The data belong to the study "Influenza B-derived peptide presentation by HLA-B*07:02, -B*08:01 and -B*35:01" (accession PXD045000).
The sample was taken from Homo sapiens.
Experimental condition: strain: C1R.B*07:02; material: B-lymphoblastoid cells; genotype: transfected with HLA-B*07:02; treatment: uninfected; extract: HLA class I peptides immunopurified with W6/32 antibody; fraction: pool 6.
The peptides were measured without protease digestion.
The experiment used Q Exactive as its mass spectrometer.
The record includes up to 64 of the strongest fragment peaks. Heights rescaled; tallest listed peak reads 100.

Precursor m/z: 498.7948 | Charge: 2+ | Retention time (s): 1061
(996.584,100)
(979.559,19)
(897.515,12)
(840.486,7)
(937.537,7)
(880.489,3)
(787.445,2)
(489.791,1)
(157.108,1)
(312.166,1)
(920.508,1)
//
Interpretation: RPFRKHGV
How sure: 0.90
Modified residues: none
Elemental formula: C45H73N17O9
Error: -2.7 ppm
Bonds covered: 2 of 7
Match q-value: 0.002
Protein's organism: Homo sapiens
Precursor neutral mass: 995.575 Da
Identified fragments: 312.166 is y3 | 840.486 is y7 | 489.791 is parent-H2O^2 | 996.584 is parent